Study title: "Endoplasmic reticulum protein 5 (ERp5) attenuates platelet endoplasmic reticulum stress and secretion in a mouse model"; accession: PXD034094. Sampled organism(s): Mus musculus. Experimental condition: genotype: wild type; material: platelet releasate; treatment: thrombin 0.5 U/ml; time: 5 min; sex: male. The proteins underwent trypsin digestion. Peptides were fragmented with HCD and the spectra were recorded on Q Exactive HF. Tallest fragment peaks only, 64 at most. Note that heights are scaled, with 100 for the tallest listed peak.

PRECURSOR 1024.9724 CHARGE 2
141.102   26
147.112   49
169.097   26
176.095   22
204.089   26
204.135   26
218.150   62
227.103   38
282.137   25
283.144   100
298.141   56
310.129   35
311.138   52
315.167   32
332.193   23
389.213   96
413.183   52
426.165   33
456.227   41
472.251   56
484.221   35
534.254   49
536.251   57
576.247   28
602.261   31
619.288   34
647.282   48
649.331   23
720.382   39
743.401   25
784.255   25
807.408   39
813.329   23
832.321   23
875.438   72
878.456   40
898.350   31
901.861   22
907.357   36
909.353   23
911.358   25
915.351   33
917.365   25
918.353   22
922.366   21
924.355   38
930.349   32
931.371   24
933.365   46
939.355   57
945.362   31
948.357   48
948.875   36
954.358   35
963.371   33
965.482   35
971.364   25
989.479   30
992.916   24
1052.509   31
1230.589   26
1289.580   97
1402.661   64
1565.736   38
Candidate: APEWYIGDQNPMLNSEGK (confident)
Calculated mass: 2047.9309 Da
Intensity explained: 33%
Backbone bonds with an ion: 10 of 17
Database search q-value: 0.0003
Protein match: Selenoprotein P (Selenop, P70274)
Position in protein: 31-48
Precursor neutral mass: 2047.930 Da
Residues the ladder does not order: A1-P2, G7-Q9, P11-L13, N14-E16
Assigned peaks: y1 +K 147.112; y2 +G 204.135; y5 +NSE 534.254; y8 +PML 875.438; y9 +N 989.479; y12 +GDQ 1289.580; y13 +I 1402.661; y14 +Y 1565.736; b2 +AP 169.097; b3 +E 298.141; b4 +W 484.221; b5 +Y 647.282; y3-18 315.167; a2 141.102; a4 456.227; a5 619.288; internal PEW 413.183; internal PEWY 576.247